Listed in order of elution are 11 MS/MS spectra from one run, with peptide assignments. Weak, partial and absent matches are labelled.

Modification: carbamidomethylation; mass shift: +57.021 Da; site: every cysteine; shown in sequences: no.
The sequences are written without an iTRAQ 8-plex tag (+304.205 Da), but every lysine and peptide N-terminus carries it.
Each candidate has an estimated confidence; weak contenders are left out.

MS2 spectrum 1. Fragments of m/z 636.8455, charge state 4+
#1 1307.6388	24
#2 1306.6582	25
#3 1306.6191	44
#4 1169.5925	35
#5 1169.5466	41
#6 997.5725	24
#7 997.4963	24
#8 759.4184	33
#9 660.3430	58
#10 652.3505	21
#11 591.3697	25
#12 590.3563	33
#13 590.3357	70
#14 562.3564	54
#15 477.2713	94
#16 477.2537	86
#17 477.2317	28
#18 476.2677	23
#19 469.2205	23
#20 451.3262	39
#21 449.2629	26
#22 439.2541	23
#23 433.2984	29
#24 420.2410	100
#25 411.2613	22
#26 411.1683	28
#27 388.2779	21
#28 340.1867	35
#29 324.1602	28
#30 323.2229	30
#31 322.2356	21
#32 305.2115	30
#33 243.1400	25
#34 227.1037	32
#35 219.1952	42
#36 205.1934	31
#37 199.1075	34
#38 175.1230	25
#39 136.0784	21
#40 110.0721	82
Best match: DGIPPELVLHGDTHVQQQTR
Confidence: 90%
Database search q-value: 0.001; Order not fixed by the main ion series: P4-L9, G11-H14, Q16-R20
Marked peaks:
ion	m/z
Imm-H	110.07
PE-CO internal	199.11
PE internal	227.10
whole tag	305.21
PEL internal	340.19
b1	420.24
PELV internal	439.25
a2	449.26
b2	477.25
a3	562.36
b3	590.34
y17^3+	652.35
y5	660.34
y6	759.42
y10	1169.55
y11	1306.62

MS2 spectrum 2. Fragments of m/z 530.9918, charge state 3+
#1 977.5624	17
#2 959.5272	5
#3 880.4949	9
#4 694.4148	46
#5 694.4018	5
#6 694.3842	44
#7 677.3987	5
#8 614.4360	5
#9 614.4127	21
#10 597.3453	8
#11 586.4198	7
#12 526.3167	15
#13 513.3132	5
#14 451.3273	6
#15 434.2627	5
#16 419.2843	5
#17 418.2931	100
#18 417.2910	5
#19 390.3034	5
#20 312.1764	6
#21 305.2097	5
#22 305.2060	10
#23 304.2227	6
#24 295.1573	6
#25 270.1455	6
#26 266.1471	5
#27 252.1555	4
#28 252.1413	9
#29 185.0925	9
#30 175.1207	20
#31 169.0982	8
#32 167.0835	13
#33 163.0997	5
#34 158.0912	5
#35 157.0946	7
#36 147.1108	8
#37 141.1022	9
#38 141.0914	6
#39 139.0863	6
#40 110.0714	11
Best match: LPVPSVPATIHR
Confidence: 99%
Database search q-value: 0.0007; Order not fixed by the main ion series: P2-V3, S5-V6, T9-I10
Marked peaks:
ion	m/z
Imm-H	110.07
PA-CO internal	141.10
y1-NH3	158.09
PA internal	169.10
y1	175.12
PS internal	185.09
PAT internal	270.15
whole tag	305.21
y2	312.18
a1	390.30
b1	418.29
y4	526.32
a3	586.42
y5	597.35
b3	614.41
y6	694.40
y8	880.49
y9-H2O	959.53
y9	977.56

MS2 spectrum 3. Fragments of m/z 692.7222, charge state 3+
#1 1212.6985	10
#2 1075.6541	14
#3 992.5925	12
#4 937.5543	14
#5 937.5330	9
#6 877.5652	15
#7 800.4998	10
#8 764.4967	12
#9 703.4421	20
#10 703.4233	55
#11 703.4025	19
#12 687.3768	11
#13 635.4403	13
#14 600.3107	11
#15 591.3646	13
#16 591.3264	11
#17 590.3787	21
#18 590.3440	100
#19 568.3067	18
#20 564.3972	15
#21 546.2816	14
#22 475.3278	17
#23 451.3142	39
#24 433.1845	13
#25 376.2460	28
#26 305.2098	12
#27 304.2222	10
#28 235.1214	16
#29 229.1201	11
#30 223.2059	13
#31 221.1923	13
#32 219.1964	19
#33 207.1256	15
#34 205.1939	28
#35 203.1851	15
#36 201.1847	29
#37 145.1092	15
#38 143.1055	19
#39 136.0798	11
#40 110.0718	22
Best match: AVDIPHM[+15.9949]DIEALK
Confidence: 99%
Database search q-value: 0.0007; Order not fixed by the main ion series: V2-D3, P5-H6
Marked peaks:
ion	m/z
Imm-H	110.07
DI internal	229.12
whole tag	305.21
b1	376.25
y1	451.31
y2	564.40
b3	590.34
b8^2+	600.31
y3	635.44
y9^2+	687.38
b4	703.42
y4	764.50
y5	877.57
b6	937.53
y6	992.59

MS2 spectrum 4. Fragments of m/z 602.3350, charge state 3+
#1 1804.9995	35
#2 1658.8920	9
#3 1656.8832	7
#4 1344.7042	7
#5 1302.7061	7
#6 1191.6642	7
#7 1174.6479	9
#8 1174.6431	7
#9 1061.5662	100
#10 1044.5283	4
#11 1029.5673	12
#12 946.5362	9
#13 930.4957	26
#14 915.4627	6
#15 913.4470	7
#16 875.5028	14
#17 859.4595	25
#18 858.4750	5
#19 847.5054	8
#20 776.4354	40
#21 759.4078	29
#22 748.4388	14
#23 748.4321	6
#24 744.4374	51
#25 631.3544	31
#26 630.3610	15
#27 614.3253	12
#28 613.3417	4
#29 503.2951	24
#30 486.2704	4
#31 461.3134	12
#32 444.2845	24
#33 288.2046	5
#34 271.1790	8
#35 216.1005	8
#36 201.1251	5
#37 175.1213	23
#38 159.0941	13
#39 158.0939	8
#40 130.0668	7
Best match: RWEVADLQSQLR
Confidence: 99%
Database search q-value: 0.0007; Order not fixed by the main ion series: W2-E3, S9-Q10
Marked peaks:
ion	m/z
y1-NH3	158.09
Imm-W	159.09
y1	175.12
y2-NH3	271.18
y2	288.20
b1	461.31
y4-NH3	486.27
y4	503.30
y5-H2O	613.34
y5-NH3	614.33
b2-NH3	630.36
y5	631.35
y6	744.44
a3	748.44
b10^2+	759.41
b3	776.44
a4	847.51
b4-NH3	858.48
y7	859.46
b4	875.50
y8	930.50
b5	946.54
y9	1029.57
b6-NH3	1044.53
b6	1061.57
b7	1174.65
b8	1302.71
y11	1344.70
parent	1805.00

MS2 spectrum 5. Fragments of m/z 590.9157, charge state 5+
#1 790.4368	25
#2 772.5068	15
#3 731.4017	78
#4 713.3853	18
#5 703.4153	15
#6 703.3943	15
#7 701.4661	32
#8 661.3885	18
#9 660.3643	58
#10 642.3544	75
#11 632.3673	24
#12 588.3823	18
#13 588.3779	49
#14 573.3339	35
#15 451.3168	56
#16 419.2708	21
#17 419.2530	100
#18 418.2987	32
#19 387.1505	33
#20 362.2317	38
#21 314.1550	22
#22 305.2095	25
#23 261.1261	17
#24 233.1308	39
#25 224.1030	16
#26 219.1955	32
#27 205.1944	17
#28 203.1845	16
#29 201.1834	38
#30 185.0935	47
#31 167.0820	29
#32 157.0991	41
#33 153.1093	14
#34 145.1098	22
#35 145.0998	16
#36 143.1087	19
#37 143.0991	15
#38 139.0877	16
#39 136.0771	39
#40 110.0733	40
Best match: GGPGSAVSPYPSFNPSSDVAALHK
Confidence: 90%
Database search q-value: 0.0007; Order not fixed by the main ion series: P3-G4, V7-A20
Marked peaks:
ion	m/z
Imm-H	110.07
Imm-Y	136.08
SP-CO internal	157.10
SP-H2O internal	167.08
SP internal	185.09
PY-CO internal	233.13
PY internal	261.13
b1	362.23
PSSD internal	387.15
b2	419.25
y1	451.32
b4	573.33
y2	588.38
a5	632.37
b5-H2O	642.35
b5	660.36
y3	701.47
b6-H2O	713.39
b6	731.40
y4	772.51

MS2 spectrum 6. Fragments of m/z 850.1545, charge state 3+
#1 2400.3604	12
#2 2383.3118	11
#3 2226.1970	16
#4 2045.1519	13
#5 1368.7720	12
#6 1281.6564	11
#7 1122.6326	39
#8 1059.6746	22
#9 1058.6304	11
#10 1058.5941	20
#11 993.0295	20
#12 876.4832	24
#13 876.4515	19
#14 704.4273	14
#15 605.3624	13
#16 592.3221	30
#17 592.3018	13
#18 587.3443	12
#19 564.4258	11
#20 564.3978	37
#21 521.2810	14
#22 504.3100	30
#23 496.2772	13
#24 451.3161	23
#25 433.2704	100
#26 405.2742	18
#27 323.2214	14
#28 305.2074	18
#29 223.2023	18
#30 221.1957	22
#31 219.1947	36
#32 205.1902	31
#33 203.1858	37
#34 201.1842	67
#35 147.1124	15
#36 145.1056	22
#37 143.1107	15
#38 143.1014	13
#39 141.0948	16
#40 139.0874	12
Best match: QATVGDINTERPGLLDLK
Confidence: 90%
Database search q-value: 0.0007; Order not fixed by the main ion series: G5-D6, I7-R11, P12-D16
Marked peaks:
ion	m/z
a1	405.27
b1	433.27
y1	451.32
PGLLD internal	496.28
b2	504.31
y2	564.40
b3-H2O	587.34
b3	605.36
b4	704.43
b6	876.48
b16^2+	993.03
y17^2+	1058.59
y7	1059.67
y16	2045.15

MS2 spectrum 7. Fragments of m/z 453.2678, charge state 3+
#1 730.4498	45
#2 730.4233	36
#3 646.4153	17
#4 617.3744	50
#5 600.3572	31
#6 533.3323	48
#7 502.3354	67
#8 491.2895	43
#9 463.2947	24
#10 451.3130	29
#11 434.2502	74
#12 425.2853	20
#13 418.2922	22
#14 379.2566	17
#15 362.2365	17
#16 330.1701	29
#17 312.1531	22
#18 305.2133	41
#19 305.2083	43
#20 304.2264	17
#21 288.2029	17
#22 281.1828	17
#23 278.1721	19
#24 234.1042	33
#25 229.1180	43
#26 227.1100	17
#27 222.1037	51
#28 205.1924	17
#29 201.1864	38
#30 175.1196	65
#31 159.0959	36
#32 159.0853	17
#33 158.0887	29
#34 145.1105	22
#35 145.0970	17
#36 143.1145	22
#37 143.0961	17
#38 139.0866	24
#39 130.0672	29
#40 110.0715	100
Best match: WHIDTILR
Confidence: 98%
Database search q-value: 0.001; Order not fixed by the main ion series: I3-D4, T5-I6
Marked peaks:
ion	m/z
Imm-H	110.07
y1	175.12
y2	288.20
whole tag	305.21
y7^2+	434.25
a1	463.29
b1	491.29
y4	502.34
a2	600.36
y6	730.45

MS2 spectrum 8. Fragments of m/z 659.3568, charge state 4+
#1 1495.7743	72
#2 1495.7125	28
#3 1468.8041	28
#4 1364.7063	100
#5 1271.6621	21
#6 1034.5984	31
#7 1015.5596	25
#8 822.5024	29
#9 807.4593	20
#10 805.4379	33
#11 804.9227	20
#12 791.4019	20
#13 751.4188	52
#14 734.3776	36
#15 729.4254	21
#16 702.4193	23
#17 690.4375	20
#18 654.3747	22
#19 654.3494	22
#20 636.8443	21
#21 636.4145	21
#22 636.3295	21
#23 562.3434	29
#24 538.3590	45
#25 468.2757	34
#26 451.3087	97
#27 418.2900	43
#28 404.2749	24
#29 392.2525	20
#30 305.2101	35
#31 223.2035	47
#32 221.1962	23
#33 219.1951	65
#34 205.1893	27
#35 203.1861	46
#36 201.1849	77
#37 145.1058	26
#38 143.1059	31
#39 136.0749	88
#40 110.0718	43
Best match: SILAMHAQDPQMLDQLSK
Confidence: 45%
Also possible: ITFRPDSADGMLLYNGQK 5%
Different peptides fit this precursor.
Marked peaks (first sequence):
ion	m/z
Imm-H	110.07
whole tag	305.21
b1	392.25
y2	538.36
b9^2+	636.33
b9	1271.66

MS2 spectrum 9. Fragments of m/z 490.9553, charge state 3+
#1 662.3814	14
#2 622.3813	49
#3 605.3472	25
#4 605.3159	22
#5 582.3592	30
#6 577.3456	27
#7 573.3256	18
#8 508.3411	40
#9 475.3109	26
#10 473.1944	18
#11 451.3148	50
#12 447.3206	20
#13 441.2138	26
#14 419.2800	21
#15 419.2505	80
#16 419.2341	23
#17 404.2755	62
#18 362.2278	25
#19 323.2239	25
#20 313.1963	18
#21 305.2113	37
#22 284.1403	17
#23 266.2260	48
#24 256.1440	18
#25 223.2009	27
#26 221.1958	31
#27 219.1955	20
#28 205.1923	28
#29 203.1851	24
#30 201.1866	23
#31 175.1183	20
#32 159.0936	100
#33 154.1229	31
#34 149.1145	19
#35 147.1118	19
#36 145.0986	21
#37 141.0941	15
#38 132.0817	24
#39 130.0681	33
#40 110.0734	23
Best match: RGEFFELIR
Confidence: 50%
Marked peaks:
ion	m/z
y1	175.12
whole tag	305.21

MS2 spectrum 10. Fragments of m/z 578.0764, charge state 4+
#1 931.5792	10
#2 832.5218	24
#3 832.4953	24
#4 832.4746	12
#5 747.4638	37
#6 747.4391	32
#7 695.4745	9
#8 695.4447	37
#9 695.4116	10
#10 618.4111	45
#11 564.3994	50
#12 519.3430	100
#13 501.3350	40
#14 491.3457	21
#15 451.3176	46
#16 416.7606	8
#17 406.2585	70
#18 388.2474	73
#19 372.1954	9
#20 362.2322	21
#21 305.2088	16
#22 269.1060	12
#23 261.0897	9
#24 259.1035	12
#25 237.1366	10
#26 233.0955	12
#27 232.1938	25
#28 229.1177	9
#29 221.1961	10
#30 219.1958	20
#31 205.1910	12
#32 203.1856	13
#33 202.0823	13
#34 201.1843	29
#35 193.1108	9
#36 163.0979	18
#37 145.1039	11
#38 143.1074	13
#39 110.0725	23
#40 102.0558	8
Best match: TIVEMENSGLVHMLK
Confidence: 99%
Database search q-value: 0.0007; Order not fixed by the main ion series: M5-L10
Marked peaks:
ion	m/z
Imm-E	102.06
Imm-H	110.07
NS internal	202.08
VE internal	229.12
EM-CO internal	233.10
NSG internal	259.10
EM internal	261.09
HM internal	269.11
b1	406.26
y4^2+	416.76
y1	451.32
a2	491.35
b2-H2O	501.34
b2	519.34
y2	564.40
b3	618.41
y3	695.44
b4	747.46
y4	832.50
y5	931.58

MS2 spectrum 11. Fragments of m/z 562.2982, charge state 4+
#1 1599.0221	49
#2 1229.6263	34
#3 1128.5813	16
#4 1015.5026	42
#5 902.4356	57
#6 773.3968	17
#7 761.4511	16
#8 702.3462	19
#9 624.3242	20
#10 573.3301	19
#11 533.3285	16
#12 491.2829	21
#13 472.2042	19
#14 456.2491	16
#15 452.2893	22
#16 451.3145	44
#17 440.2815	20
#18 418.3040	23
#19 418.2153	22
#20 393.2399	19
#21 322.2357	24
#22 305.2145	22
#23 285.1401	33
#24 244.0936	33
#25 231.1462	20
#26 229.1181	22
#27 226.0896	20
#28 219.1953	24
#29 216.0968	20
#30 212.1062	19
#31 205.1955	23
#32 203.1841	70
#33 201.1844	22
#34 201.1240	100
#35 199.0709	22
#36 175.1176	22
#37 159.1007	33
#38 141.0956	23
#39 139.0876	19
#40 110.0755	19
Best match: DLNELQTLIEAHFENR
Confidence: 70%
Marked peaks:
ion	m/z
y1	175.12
whole tag	305.21
b2	533.33
y8	1015.50
y9	1128.58
y10	1229.63

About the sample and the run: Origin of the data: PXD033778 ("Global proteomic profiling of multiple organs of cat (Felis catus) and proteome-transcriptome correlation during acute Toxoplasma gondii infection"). Origin (species): Felis catus. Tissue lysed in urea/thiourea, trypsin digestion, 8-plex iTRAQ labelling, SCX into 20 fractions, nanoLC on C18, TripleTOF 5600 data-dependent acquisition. Experimental condition: time: 7 days post-infection. Digestion: trypsin. Mass spectrometer: TripleTOF 5600.